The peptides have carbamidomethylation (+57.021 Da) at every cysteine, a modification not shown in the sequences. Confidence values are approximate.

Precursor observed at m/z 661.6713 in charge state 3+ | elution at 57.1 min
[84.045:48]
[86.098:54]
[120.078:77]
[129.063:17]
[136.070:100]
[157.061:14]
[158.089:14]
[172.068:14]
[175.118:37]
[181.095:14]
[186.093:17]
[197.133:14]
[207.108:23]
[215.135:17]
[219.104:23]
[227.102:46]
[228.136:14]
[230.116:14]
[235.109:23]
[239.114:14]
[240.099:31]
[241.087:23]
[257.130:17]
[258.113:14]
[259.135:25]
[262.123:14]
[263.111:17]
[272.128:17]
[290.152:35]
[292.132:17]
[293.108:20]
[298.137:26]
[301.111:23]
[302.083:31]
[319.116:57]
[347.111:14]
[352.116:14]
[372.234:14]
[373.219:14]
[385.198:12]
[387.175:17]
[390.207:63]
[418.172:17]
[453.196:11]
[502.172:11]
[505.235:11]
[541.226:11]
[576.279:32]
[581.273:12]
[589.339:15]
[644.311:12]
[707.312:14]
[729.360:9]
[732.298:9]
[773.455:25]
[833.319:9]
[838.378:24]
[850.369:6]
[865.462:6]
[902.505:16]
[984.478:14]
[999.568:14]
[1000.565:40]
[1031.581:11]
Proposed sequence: FAAYQQQFPELAAELTR, 99%
PTMs: none | Molecular formula: C91H135N23O27 | Calculated monoisotopic mass: 1981.9898 Da | Backbone bonds with an ion: 9 of 16 | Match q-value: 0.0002
Labelled peaks:
mz,ion
84.045,imm. E-H2O
86.098,imm. L/I
120.078,imm. F
158.089,y1-NH3
175.118,y1
219.104,b2
259.135,y2-NH3
272.128,internal AAE
290.152,b3
372.234,y3-NH3
453.196,b4
581.273,b5
589.339,y5
773.455,y7
902.505,y8
984.478,b8
999.568,y9

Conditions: Enzyme used for proteolysis: trypsin.